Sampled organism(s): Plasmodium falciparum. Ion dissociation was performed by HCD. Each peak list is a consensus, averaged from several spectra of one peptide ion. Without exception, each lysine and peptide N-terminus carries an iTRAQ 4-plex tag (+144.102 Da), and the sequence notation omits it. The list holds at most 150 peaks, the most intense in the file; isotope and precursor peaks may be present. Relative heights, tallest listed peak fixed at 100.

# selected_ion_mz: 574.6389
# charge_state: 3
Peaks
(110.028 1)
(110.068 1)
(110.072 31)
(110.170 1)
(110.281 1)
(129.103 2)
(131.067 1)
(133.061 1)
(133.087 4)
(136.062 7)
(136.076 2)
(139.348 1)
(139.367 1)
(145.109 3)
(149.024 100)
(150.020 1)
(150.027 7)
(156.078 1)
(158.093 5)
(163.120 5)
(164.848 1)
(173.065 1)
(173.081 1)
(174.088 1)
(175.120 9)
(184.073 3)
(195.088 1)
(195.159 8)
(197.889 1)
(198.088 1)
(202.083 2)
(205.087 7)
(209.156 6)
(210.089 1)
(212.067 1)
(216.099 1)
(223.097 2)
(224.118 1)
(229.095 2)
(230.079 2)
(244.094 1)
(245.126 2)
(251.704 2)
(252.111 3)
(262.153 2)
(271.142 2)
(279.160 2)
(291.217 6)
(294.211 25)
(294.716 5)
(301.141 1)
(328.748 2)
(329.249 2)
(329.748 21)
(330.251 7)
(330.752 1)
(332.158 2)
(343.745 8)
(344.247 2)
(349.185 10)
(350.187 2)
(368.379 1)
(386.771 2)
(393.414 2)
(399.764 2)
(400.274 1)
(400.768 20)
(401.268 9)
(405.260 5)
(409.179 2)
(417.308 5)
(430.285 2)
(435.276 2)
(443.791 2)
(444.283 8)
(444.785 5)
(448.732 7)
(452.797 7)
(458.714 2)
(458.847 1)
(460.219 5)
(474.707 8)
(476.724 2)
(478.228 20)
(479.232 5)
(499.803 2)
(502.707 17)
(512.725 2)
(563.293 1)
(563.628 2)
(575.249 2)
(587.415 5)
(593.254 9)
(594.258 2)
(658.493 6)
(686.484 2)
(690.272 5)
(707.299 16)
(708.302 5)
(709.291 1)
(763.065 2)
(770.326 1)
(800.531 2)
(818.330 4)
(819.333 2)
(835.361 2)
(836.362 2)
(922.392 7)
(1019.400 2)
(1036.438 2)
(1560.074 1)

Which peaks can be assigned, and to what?
294.211 is b3²⁺ | 478.228 is y4 | 400.768 is b5²⁺ | 707.299 is y6 | 349.185 is y3 | 175.120 is y1 | 593.254 is y5 | 401.268 is b5²⁺ M+1 | 343.745 is b4²⁺ | 444.283 is b6²⁺ | 922.392 is y8 | 658.493 is a4 | 209.156 is b1²⁺ | 417.308 is b1 | 690.272 is y6-NH3 | 294.716 is b3²⁺ M+1 | 708.302 is y6 M+1 | 460.219 is y4-H2O | 158.093 is y1-NH3 | 444.785 is b6²⁺ M+1 | 479.232 is y4 M+1 | 587.415 is b3 | 818.330 is y7-NH3 | 145.109 is whole tag | 800.531 is b5 | 686.484 is b4 | 1036.438 is y9 | 245.126 is y2-NH3 | 344.247 is b4²⁺ M+1 | 262.153 is y2 | 332.158 is y3-NH3 | 435.276 is b6-H2O²⁺ | 1019.400 is y9-NH3 | 835.361 is y7 | 836.362 is y7 M+1 | 350.187 is y3 M+1 | 409.179 is y7-H2O²⁺ | 499.803 is b7-NH3²⁺ | 594.258 is y5 M+1 | 271.142 is GVN internal | 819.333 is y7-NH3 M+1

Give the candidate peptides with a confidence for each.
KIGVNSQNDESSR, probability 99%

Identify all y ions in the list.
y1, y2, y3, y4, y5, y6, y7, y8 and y9.